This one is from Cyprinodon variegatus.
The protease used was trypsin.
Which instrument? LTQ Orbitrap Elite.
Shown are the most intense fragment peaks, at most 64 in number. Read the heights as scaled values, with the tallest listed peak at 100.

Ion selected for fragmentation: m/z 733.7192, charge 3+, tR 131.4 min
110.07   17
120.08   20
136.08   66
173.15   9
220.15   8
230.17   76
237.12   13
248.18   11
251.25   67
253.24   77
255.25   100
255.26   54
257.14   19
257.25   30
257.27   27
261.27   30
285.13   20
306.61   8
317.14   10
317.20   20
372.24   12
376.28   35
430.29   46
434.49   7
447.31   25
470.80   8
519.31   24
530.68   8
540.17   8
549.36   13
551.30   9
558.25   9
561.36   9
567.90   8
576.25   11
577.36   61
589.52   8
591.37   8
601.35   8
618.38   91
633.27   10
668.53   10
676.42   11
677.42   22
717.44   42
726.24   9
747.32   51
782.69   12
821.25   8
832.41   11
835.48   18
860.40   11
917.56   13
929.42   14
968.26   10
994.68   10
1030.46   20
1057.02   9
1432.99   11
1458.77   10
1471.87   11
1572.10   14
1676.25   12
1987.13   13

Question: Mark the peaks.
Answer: 110.07 H immonium | 120.08 F immonium | 136.08 Y immonium | 230.17 whole tag | 257.14 a(2) | 285.13 b(2) | 317.14 b(6)²⁺ | 376.28 y(1) | 430.29 y(2)-NH3 | 447.31 y(2) | 558.25 b(5)-H2O | 561.36 y(3) | 576.25 b(5) | 601.35 y(4)-NH3 | 618.38 y(4) | 633.27 b(6) | 717.44 y(5) | 747.32 b(7) | 832.41 a(8) | 860.40 b(8) | 917.56 y(7) | 929.42 b(9)-H2O | 1030.46 b(10)-H2O

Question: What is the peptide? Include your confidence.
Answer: HFGSFGNLSTYASIVGNAK[TMT6plex]
Confidence: 99%

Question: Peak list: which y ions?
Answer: y1, y2, y3, y4, y5 and y7.

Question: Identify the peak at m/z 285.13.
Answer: The peak at m/z 285.13 belongs to b(2), i.e. the first 2 residues (HF), charge 1+.